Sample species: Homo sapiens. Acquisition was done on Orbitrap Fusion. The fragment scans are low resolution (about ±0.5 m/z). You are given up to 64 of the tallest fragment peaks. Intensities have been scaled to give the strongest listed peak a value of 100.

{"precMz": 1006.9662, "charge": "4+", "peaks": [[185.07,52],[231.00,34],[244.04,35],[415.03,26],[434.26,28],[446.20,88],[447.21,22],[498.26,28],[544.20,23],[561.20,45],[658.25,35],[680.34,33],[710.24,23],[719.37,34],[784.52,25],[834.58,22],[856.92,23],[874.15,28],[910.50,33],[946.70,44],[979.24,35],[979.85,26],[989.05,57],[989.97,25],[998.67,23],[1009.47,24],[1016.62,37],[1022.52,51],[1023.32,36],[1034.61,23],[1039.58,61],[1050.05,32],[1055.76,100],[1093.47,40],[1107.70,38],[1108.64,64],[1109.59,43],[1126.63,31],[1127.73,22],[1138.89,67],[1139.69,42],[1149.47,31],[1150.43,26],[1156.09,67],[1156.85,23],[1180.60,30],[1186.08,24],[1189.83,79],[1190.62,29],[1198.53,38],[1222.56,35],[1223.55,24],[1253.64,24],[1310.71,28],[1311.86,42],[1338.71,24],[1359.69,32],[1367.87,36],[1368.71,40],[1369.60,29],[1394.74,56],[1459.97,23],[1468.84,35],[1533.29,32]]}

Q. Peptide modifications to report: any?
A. Yes, the peptide carries a heavy SILAC label on K33 and a heavy SILAC label on R35.

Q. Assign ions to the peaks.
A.
185.07 → y1 +R(+10)
434.26 → y3 +K(+8)L
719.37 → y6 +LGD
834.58 → y7 +D
1093.47 → y9 +MQ
1222.56 → y10 +E
1359.69 → y11 +H
680.34 → y11++
989.05 → y17++
1039.58 → y18++ +T
1189.83 → y20++ +YH
1310.71 → y22++ +EI
874.15 → y22+++
1367.87 → y23++ +D
979.24 → y25+++ +SL
1126.63 → y29+++
231.00 → b2 +DD
561.20 → b5 +SNE
415.03 → b4-NH3
544.20 → b5-NH3
1223.55 → y10 13C

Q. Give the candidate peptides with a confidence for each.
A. DDSNESDVVESLDEIYHTGTFAQIHEMQDLGDK(+8)LR(+10), high

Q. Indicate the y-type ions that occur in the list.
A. y1, y3, y6, y7, y9, y10, y11, y17, y18, y20, y22, y23, y25 and y29.

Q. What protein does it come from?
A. Lon protease homolog, mitochondrial (LONP1, P36776), residues 171 to 205.

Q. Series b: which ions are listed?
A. b2 and b5.